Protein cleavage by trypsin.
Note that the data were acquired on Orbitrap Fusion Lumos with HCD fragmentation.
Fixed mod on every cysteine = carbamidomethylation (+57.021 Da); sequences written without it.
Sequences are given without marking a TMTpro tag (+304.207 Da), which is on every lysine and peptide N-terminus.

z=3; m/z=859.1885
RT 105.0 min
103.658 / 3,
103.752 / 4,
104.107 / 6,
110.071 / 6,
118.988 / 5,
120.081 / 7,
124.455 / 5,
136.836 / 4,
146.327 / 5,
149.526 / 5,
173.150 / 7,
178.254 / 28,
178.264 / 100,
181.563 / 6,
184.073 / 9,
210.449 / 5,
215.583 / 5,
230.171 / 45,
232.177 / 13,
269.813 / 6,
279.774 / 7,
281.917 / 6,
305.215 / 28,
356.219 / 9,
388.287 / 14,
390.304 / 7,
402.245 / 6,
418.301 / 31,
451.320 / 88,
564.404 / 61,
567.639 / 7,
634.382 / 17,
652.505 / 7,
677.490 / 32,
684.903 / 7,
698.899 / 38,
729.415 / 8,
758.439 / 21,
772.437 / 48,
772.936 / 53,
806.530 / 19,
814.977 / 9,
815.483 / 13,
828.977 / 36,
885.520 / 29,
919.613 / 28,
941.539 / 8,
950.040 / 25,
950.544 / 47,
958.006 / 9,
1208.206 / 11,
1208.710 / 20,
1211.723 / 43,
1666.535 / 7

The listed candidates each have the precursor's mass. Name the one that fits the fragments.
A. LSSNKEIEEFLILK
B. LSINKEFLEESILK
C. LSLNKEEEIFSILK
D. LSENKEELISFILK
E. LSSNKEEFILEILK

The peptide is LSSNKEEFILEILK (E).

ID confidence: near certain
Peak labels: 451.320: y1+, 564.404: y2+, 677.490: y3+, 806.530: y4+, 919.613: y5+, 418.301: b1+, 634.382: b6++, 698.899: b7++, 772.437: b8++, 828.977: b9++, 885.520: b10++, 950.040: b11++, 941.539: b11-NH3++, 390.304: a1+, 356.219: int ILE, 120.081: imm F, 305.215: whole tag, 772.936: b8++ iso1, 950.544: b11++ iso1